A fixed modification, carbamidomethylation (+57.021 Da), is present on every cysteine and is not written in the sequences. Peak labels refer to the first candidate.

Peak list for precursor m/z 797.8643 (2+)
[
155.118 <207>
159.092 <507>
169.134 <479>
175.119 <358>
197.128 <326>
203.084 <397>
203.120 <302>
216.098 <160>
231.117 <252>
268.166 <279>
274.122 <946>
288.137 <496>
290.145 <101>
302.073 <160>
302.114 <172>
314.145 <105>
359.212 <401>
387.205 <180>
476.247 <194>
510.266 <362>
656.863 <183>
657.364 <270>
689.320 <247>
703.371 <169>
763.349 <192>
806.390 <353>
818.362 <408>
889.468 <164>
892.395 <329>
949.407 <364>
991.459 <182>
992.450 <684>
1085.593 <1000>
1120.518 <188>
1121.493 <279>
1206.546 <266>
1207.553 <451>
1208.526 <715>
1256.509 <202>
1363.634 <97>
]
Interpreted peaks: 175.119 (y1), 203.084 (b2), 274.122 (b3), 290.145 (y2), 359.212 (a4), 387.205 (b4), 476.247 (y4), 806.390 (y7), 992.450 (y9), 1121.493 (y10), 1208.526 (y11)
Peptide: MAALSEGEGCLSVDR
Certainty: very strong, 99%
Modifications: only the fixed ones | Monoisotopic mass: 1593.7127 Da | Explained intensity: 35% | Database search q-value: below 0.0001 | Protein: Peptide deformylase (def, A0A3Q8CYS6) | Residues: 102-116 | Taxon: Liquorilactobacillus hordei | Order not shown by the fragments: M1-A2, G7-E8, G9-L11, S12-V13

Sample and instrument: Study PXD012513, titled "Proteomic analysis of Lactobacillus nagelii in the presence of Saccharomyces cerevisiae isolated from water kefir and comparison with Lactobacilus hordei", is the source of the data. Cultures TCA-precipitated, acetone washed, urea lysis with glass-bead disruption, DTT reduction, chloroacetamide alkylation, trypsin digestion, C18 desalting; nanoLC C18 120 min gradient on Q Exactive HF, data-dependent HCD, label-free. Experimental condition: organism: Liquorilactobacillus hordei; strain: TMW 1.1822; material: whole culture cells; treatment: none (single culture); time: 10 hour; medium: water kefir medium. Digestion protease: trypsin. MS/MS on Q Exactive HF, fragmentation by HCD.